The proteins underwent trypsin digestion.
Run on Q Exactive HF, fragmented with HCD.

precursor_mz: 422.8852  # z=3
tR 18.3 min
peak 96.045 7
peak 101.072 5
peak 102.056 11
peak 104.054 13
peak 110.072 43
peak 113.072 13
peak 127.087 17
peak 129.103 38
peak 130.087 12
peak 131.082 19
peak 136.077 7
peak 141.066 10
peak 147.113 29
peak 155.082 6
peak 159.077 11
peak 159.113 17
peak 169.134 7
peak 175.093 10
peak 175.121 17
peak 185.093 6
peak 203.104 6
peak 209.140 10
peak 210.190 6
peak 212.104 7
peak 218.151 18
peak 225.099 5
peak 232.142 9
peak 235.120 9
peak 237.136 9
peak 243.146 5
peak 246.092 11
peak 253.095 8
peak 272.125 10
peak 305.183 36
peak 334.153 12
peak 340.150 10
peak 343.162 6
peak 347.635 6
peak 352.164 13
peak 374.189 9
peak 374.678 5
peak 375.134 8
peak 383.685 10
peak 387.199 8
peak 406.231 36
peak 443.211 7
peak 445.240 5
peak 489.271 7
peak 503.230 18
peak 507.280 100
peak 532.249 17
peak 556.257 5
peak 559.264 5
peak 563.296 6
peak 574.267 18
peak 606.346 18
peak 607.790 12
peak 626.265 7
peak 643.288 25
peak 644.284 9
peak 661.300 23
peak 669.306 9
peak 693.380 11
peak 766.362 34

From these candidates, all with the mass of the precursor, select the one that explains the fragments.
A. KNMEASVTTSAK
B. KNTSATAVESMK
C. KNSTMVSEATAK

Pick A, KNMEASVTTSAK. b and y ion matches: 12 for A, 2 for B and 3 for C.

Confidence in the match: confident, 99%
Interpreted peaks:
m/z 102.06: immonium E
m/z 104.05: immonium M
m/z 113.07: b2-H2O++
m/z 129.10: y1-H2O
m/z 130.09: y1-NH3
m/z 131.08: int(AS-CO)
m/z 141.07: int(AS-H2O)
m/z 147.11: y1
m/z 159.08: int(AS)
m/z 185.09: int(TT-H2O)
m/z 203.10: int(TT)
m/z 218.15: y2
m/z 243.15: b2
m/z 246.09: int(NM)
m/z 305.18: y3
m/z 374.19: b3
m/z 375.13: int(NME)
m/z 406.23: y4
m/z 489.27: y5-H2O
m/z 503.23: b4
m/z 507.28: y5
m/z 556.26: b5-H2O
m/z 574.27: b5
m/z 606.35: y6
m/z 643.29: b6-H2O
m/z 661.30: b6
m/z 693.38: y7